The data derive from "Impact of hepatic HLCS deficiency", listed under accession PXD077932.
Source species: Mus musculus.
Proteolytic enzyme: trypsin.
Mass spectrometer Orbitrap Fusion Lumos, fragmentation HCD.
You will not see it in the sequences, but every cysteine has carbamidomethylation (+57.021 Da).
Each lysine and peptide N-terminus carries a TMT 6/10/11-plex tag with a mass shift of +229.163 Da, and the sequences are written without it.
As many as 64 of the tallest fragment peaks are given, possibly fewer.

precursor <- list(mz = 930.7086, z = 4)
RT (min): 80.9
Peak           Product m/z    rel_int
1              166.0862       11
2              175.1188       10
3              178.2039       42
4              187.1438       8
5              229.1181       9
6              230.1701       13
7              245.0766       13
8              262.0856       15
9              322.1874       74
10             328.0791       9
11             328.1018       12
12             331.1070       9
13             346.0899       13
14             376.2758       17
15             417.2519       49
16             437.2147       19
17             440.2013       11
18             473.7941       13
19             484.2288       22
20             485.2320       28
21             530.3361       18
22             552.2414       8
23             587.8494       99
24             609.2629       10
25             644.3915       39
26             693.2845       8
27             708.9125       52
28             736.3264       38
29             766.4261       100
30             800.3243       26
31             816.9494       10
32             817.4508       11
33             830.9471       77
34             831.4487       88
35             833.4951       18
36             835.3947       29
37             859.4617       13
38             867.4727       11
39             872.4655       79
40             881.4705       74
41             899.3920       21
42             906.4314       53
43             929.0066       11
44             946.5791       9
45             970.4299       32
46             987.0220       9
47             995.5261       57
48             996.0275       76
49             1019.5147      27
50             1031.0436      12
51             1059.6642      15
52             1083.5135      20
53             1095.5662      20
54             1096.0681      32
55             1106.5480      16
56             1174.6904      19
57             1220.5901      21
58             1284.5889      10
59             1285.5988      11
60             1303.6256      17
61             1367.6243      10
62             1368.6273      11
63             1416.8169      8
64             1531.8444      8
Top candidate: KMDLIDLEDETIDAEVM[Oxidation]NSLAVTM[Oxidation]DDFR (0.99)
PTMs: oxidation on M17 and oxidation on M24
Chemical formula: C152[13C]8H261N35[15N]2O57S3
Explained intensity: 85%
Bond coverage: 21 of 27
Source protein: Transitional endoplasmic reticulum ATPase (Vcp, Q01853)
Position in protein: 426-453
Protein's organism: Mus musculus
Observed mass: 3718.805 Da
Labelled peaks:
b(9)++: 766.4261
b(6)++: 587.8494
b(10)++ iso1: 831.4487
b(11)-H2O++: 872.4655
b(10)++: 830.9471
b(13)++ iso1: 996.0275
y(2): 322.1874
b(11)++: 881.4705
b(13)++: 995.5261
y(8)-CH4SO: 906.4314
b(8)++: 708.9125
b(3)++: 417.2519
b(7)++: 644.3915
y(6)-CH4SO: 736.3264
y(8): 970.4299
b(15)++ iso1: 1096.0681
y(7)-CH4SO: 835.3947
y(9)-CH4SO: 1019.5147
y(6): 800.3243
y(7): 899.3920
y(11)-CH4SO: 1220.5901
b(15)++: 1095.5662
y(9): 1083.5135
b(6): 1174.6904
y(3): 437.2147
b(3): 833.4951
b(5)++: 530.3361
y(10)-CH4SO: 1106.5480
int. M[Oxidation]N: 262.0856
b(5): 1059.6642
intact tag: 230.1701
int. ED: 245.0766
b(4)++: 473.7941
b(14)++: 1031.0436
b(12)-H2O++: 929.0066
y(11) iso1: 1285.5988
y(12)-CH4SO iso1: 1368.6273
y(1): 175.1188
y(11): 1284.5889
y(12)-CH4SO: 1367.6243
int. DL: 229.1181
b(13)-NH3++: 987.0220
b(4): 946.5791
b(8): 1416.8169
b(9): 1531.8444
y(4): 552.2414